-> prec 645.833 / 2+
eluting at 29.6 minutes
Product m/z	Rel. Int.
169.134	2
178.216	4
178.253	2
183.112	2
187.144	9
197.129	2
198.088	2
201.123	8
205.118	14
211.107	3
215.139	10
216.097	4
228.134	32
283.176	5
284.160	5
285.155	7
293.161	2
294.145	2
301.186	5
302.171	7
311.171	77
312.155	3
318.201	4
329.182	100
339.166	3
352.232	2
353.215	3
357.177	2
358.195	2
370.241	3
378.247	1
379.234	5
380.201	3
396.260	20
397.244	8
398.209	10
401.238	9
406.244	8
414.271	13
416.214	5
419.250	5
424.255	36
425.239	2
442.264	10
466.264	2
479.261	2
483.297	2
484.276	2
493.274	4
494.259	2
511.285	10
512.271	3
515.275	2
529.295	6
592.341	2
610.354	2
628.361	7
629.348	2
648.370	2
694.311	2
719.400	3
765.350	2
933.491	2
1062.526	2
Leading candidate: EVEDVAGPVFTK - 0.90
Calculated monoisotopic mass: 1289.6503 Da; Intensity explained: 4%; Backbone bonds with an ion: 4 of 11; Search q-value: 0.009; Neutral mass: 1289.651 Da; Order not shown by the fragments: E1-V2, D4-V5, G7-K12
Assignments: 201.123 is a2; 211.107 is b2-H2O; 648.370 is y6; 719.400 is y7; 933.491 is y9; 1062.526 is y10

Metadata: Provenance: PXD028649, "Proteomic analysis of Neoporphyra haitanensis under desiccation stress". The sample under study is from Pyropia haitanensis. The study asks how the intertidal red alga Neoporphyra haitanensis responds at the protein level to desiccation and rehydration cycling. Thalli were air-dried to set relative water contents and then rehydrated. These runs compare fully hydrated thalli with thalli dried to 5% relative water content, using label-free proteomics. Sample conditions: material: thalli; treatment: desiccation to 5% relative water content. The protein sample was treated with trypsin for digestion. Spectra were acquired by HCD fragmentation; the instrument was Orbitrap Fusion Lumos.